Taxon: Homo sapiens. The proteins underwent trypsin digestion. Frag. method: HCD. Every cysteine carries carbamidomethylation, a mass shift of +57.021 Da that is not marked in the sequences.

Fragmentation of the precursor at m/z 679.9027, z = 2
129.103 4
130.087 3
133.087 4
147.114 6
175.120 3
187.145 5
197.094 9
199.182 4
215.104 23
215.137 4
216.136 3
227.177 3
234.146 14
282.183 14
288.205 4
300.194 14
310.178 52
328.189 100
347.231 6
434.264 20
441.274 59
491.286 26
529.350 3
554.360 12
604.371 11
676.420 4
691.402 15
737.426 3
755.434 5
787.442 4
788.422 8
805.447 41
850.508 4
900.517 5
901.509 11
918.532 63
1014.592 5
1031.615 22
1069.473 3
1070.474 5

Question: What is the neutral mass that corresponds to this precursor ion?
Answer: In daltons, 1357.791, from (m/z − 1.00728) × 2.

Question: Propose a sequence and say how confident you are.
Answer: (ac)-ATLILNSIGSLSK
Conf.: near certain, 99%

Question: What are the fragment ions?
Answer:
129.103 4 y1-18
130.087 3 y1-17
133.087 4 ?
147.114 6 y1
175.120 3 ?
187.145 5 ?
197.094 9 b2-18
199.182 4 int LI-28
215.104 23 b2
215.137 4 ?
216.136 3 y2-18
227.177 3 int LI
234.146 14 y2
282.183 14 ?
288.205 4 ?
300.194 14 a3
310.178 52 b3-18
328.189 100 b3
347.231 6 y3
434.264 20 y4
441.274 59 b4
491.286 26 y5
529.350 3 ?
554.360 12 b5
604.371 11 y6
676.420 4 ?
691.402 15 y7
737.426 3 b7-18
755.434 5 b7
787.442 4 y8-18
788.422 8 y8-17
805.447 41 y8
850.508 4 b8-18
900.517 5 y9-18
901.509 11 y9-17
918.532 63 y9
1014.592 5 y10-17
1031.615 22 y10
1069.473 3 ?
1070.474 5 ?

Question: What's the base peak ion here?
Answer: The peak at m/z 328.189 belongs to b3, i.e. the first 3 residues (ATL), charge 1+.

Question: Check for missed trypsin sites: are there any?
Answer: None.